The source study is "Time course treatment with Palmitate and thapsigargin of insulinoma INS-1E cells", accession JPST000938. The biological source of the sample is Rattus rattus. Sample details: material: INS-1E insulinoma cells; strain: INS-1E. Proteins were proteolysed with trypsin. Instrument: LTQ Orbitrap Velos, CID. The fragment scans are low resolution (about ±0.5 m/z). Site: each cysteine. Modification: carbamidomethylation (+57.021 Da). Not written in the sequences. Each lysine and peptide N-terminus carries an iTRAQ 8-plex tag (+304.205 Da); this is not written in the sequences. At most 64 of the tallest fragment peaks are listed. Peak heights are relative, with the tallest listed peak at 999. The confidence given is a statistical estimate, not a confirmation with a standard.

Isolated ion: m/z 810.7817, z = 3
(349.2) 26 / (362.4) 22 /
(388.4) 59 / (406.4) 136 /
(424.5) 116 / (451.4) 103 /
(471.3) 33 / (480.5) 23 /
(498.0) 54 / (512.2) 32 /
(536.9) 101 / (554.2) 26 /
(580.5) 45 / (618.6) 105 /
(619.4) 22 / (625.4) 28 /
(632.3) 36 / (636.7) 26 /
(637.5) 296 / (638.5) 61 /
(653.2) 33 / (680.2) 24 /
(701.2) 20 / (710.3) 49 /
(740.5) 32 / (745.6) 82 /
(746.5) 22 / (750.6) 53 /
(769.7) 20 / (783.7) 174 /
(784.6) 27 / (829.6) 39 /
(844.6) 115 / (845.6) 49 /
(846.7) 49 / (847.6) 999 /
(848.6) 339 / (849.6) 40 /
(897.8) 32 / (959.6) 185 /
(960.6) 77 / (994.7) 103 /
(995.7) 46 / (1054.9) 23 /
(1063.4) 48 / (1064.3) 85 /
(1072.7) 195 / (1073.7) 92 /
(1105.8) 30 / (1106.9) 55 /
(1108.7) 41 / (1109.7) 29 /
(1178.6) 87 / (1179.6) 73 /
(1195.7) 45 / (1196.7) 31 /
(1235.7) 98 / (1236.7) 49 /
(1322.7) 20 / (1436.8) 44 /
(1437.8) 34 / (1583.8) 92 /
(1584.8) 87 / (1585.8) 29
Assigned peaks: 451.4: y1 +K, 580.5: y2 +E, 637.5: y3 +G, 750.6: y4 +I, 847.6: y5 +P, 424.5: y5(2+), 994.7: y6 +F, 498.0: y6(2+), 1108.7: y7 +N, 1195.7: y8 +S, 680.2: y9(2+) +Y, 406.4: b1 +T, 632.3: b3 +PE, 745.6: b4 +I, 844.6: b5 +V, 959.6: b6 +D, 1072.7: b7 +L, 536.9: b7(2+), 1235.7: b8 +Y, 618.6: b8(2+), 1322.7: b9 +S, 1436.8: b10 +N, 1583.8: b11 +F, 897.8: b13(2+) +PI, 829.6: y5-H2O, 783.7: b11-H2O(2+), 638.5: y3+i, 746.5: b4+i, 845.6: b5+i, 848.6: y5+i, 960.6: b6+i, 995.7: y6+i, 1073.7: b7+i, 1109.7: y7+i, 1196.7: y8+i, 1236.7: b8+i, 1437.8: b10+i, 1584.8: b11+i
Peptide: TPEIVDLYSNFPIGEK - 99%
Modifications: only the fixed ones; Elemental formula: C98[13C]14H176N24[15N]2O33; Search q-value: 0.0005; From protein: Cyclin-G-associated kinase (Gak, P97874); Location: 228-243; Precursor neutral mass: 2429.323 Da